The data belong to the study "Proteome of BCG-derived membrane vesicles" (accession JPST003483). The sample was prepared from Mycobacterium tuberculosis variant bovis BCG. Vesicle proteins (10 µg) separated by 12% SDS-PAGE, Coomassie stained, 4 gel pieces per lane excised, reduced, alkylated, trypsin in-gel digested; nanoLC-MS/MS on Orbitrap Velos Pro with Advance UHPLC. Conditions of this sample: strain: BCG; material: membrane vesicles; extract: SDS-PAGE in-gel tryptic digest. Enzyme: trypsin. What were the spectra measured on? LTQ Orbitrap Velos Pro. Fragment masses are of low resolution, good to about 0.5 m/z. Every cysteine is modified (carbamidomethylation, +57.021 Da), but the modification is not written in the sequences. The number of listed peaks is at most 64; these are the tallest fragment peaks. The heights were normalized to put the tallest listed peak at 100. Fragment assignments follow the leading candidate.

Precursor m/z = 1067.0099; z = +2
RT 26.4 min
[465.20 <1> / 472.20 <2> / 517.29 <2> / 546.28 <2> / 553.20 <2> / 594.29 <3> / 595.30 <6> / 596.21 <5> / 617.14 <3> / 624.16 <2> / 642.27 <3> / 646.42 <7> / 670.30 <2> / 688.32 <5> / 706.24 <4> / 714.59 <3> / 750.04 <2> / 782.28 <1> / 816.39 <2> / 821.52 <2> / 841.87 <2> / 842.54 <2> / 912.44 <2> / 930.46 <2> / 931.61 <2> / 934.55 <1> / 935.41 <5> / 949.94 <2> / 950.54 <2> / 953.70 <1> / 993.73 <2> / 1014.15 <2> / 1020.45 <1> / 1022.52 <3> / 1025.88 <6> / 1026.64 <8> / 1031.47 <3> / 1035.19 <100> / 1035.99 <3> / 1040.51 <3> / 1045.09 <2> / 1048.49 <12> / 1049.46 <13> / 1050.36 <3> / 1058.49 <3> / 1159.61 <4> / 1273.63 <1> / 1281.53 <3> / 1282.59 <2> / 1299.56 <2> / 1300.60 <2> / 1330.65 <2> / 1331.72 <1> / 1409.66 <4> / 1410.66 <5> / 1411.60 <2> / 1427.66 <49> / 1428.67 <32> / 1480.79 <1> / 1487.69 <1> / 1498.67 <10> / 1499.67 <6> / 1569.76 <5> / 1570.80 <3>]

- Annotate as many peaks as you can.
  {"y4": 517.29, "y5": 646.42, "y10": 1159.61, "y12": 1330.65, "y13": 1427.66, "y14": 1498.67, "y15": 1569.76, "b7": 706.24, "y9-H2O": 1040.51, "y13-H2O": 1409.66, "y13-NH3": 1410.66, "b6-H2O": 617.14, "b7-H2O": 688.32, "y12 13C": 1331.72, "y13-NH3 13C": 1411.60, "y13 13C": 1428.67, "y14 13C": 1499.67, "y15 13C": 1570.80}

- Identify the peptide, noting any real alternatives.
  SM[Oxidation]SELAAPGNTPSLDEVRDK
Assignment confidence: 99%

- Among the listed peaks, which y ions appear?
  y4, y5, y10, y12, y13, y14 and y15.

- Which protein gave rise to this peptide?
  PspA protein (pspA, P9WHP5), residues 173 to 192.